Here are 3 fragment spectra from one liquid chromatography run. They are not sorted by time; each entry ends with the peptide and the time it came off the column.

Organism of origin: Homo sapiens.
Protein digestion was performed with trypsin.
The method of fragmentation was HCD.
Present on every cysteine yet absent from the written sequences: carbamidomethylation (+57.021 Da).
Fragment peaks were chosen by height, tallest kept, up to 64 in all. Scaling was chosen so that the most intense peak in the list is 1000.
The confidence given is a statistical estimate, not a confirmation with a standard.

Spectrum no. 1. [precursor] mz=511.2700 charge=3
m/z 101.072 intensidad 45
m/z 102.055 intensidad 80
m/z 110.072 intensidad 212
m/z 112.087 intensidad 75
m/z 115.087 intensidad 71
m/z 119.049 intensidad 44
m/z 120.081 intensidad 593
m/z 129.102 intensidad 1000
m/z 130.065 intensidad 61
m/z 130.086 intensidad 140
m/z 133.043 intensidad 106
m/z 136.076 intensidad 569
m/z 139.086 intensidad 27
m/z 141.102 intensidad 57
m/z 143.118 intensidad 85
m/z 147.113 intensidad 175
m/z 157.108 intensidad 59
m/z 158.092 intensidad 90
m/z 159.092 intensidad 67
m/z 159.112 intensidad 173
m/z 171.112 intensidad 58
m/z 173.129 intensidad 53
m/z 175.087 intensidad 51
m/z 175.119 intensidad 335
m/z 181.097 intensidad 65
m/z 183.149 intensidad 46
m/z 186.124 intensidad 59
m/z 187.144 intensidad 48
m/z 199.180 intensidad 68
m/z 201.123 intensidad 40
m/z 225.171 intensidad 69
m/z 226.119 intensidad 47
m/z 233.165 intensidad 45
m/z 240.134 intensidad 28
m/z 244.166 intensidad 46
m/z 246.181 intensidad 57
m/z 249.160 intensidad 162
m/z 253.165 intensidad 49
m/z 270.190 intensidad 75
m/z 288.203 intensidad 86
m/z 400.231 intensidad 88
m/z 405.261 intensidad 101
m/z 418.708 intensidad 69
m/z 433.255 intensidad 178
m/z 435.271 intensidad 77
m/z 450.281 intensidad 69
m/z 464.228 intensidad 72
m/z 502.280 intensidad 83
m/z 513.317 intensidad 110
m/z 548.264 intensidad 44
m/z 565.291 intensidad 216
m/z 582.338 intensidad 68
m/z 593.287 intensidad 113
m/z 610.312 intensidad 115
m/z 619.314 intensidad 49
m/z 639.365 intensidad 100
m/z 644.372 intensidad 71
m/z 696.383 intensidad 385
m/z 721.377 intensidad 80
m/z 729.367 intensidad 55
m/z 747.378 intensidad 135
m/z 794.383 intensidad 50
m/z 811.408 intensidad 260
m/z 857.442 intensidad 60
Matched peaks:
* 175.119 = y1 +R
* 288.203 = y2 +L
* 435.271 = y3 +F
* 582.338 = y4 +F
* 639.365 = y5 +G
* 696.383 = y6 +G
* 811.408 = y7 +N(+0.98)
* 270.190 = b2 +RL
* 433.255 = b3 +Y
* 593.287 = b4 +C
* 721.377 = b5 +K
* 418.708 = b6++ +N(+0.98)
* 157.108 = y1-H2O
* 158.092 = y1-NH3
* 794.383 = y7-NH3
* 253.165 = b2-NH3
* 405.261 = a3
* 565.291 = a4
* 112.087 = immonium R-NH3
* 120.081 = immonium F
* 133.043 = immonium C(cam)
* 136.076 = immonium Y
Candidates, best first:
* RLYCKN(+0.98)GGFFLR, probability 0.90
Eluted at 65.2 min

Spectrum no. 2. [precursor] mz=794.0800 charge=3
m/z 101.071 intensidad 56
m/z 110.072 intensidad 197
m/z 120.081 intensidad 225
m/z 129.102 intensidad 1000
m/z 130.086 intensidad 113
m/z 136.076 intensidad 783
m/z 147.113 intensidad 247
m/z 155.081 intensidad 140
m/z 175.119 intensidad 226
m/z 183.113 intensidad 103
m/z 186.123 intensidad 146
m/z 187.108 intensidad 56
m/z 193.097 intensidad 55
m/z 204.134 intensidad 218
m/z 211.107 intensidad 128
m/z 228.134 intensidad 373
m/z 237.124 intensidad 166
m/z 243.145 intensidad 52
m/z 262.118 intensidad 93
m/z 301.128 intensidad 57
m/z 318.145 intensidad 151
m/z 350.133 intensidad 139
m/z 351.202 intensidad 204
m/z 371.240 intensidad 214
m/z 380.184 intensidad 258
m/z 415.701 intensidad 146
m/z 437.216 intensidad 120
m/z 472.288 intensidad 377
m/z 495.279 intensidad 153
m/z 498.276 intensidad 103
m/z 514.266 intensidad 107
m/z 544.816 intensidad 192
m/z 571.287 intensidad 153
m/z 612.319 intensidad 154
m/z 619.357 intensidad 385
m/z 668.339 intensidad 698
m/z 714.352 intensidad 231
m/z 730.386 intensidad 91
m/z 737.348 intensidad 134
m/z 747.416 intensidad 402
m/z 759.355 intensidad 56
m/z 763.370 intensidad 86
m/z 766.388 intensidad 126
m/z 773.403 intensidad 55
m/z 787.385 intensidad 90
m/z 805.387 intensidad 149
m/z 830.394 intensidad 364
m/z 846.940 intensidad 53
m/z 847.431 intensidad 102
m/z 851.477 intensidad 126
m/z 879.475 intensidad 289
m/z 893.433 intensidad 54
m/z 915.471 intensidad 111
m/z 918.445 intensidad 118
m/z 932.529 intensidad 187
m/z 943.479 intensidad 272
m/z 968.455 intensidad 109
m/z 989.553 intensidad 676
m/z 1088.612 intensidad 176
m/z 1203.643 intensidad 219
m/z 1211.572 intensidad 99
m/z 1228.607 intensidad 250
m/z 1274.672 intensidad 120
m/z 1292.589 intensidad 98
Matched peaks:
* 175.119 = y1 +R
* 472.288 = y4 +PVT
* 619.357 = y5 +F
* 747.416 = y6 +Q
* 932.529 = y8 +GK
* 989.553 = y9 +G
* 495.279 = y9++
* 1088.612 = y10 +V
* 544.816 = y10++
* 1203.643 = y11 +D
* 1274.672 = y12 +A
* 498.276 = b4
* 612.319 = b5 +N
* 759.355 = b6 +M(+15.99)
* 380.184 = b6++
* 830.394 = b7 +A
* 415.701 = b7++
* 943.479 = b8 +L
* 1292.589 = b11 +YAD
* 228.134 = y4-NH3++
* 730.386 = y6-NH3
* 879.475 = b8-CH4SO
* 1228.607 = b11-CH4SO
* 186.123 = internal GK
* 243.145 = internal GGK
* 350.133 = internal YAD
* 101.071 = immonium Q
* 120.081 = immonium F
* 136.076 = immonium Y
Candidates, best first:
* NRVQNM(+15.99)ALYADVGGKQFPVTR, probability 0.99
Eluted at 70.2 min

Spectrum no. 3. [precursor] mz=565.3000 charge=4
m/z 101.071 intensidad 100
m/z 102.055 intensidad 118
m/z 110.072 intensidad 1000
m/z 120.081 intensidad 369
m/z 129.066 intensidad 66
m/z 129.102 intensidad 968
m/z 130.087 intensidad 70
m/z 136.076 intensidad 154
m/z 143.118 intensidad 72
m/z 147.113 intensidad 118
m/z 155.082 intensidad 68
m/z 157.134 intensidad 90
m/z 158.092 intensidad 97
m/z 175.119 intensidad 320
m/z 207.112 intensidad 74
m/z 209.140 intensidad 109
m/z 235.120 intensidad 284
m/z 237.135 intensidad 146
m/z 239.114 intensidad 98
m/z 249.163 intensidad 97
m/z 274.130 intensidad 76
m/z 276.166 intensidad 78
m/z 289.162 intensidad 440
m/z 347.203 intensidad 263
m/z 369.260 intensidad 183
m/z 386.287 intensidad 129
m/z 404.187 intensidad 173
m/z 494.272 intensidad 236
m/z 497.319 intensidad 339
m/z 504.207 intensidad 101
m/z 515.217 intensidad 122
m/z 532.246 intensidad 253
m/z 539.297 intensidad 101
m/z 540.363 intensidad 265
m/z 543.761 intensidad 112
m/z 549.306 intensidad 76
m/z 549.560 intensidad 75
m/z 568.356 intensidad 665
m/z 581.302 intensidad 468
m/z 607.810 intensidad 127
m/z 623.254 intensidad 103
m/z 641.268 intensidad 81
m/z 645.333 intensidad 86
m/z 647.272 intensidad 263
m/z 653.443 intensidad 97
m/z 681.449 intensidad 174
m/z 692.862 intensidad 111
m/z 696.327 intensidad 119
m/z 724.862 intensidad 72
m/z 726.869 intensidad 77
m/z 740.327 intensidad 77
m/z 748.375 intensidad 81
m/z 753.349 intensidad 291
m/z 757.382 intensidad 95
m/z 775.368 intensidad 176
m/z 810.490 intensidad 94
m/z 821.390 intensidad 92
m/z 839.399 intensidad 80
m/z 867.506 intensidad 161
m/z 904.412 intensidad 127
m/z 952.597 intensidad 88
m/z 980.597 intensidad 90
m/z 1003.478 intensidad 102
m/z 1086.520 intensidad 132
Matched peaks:
* 175.119 = y1 +R
* 289.162 = y3 +GG
* 404.187 = y4 +D
* 532.246 = y5 +Q
* 647.272 = y6 +D
* 775.368 = y7 +K
* 904.412 = y8 +E
* 1003.478 = y9 +V
* 724.862 = y13++
* 369.260 = b3 +RVL
* 497.319 = b4 +Q
* 249.163 = b4++
* 568.356 = b5 +A
* 810.490 = b7 +LE
* 867.506 = b8 +G
* 980.597 = b9 +L
* 158.092 = y1-NH3
* 515.217 = y5-NH3
* 1086.520 = y10-CH4SO
* 692.862 = y13-CH4SO++
* 120.081 = b2-NH3++
* 276.166 = b5-NH3++
* 540.363 = a5
* 952.597 = a9
* 549.306 = precursor-CH4SO++++
* 101.071 = immonium Q
* 102.055 = immonium E
* 549.560 = precursor-CH4SO++++ isotope
Candidates, best first:
* RVLQALEGLKM(+15.99)VEKDQDGGR, probability 0.90
Eluted at 62.3 min